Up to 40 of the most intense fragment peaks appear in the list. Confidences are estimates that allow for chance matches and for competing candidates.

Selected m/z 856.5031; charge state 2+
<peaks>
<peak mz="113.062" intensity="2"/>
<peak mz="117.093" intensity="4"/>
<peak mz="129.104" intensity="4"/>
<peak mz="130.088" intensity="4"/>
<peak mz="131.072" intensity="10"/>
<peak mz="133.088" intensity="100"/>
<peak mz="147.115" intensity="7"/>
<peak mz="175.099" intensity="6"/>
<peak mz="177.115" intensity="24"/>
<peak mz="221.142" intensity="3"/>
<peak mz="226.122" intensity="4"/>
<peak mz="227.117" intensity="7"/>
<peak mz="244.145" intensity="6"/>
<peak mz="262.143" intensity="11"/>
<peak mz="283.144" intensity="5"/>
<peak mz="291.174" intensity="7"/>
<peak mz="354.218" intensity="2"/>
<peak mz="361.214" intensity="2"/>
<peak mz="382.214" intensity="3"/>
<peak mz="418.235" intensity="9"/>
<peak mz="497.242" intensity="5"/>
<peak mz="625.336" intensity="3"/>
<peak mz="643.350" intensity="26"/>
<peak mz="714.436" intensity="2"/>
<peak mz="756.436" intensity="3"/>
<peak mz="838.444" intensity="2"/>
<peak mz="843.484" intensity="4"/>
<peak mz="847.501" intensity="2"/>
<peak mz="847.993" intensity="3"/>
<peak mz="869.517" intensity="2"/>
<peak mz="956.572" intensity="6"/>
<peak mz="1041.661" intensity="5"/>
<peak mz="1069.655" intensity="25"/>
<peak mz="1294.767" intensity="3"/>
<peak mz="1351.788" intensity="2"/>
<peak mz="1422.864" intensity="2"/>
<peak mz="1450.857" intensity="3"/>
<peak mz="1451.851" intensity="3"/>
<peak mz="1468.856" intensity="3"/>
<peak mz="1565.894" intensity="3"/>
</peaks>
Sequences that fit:
1. SRPFLLELLPQGVDK: 99%
PTMs: none; Formula: C79H130N20O22; Error: +14.5 ppm; Share of listed intensity explained: 51%; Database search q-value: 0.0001
Annotated peaks: {"y6": 643.35, "b9": 1069.66, "y2": 262.14, "y4": 418.24, "y1": 147.12, "b2-NH3": 227.12, "b8": 956.57, "b2": 244.15, "a9": 1041.66, "int(PQGVD)": 497.24, "int(PQG)": 283.14, "y1-H2O": 129.10, "b7": 843.48, "int(PQ)": 226.12, "y1-NH3": 130.09, "int(PQGV)": 382.21, "p-NH3++": 847.99, "y7": 756.44, "y13-NH3": 1451.85, "b13": 1450.86, "y13": 1468.86, "b14": 1565.89, "b11": 1294.77, "y6-H2O": 625.34, "y8": 869.52, "y3": 361.21, "b12": 1351.79, "p-H2O++": 847.50, "a13": 1422.86, "b6": 714.44}

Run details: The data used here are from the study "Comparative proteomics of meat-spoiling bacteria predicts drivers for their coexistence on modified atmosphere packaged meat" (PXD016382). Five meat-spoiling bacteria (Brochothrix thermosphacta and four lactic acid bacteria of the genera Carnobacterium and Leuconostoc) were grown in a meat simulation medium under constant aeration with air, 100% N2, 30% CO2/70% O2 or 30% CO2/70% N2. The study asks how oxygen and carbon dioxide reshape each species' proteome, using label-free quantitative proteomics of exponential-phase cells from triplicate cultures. Experimental condition: material: bacterial cells; medium: meat simulation medium; time: exponential growth phase. Protease for the digest: trypsin. Acquired on Q Exactive HF-X with HCD.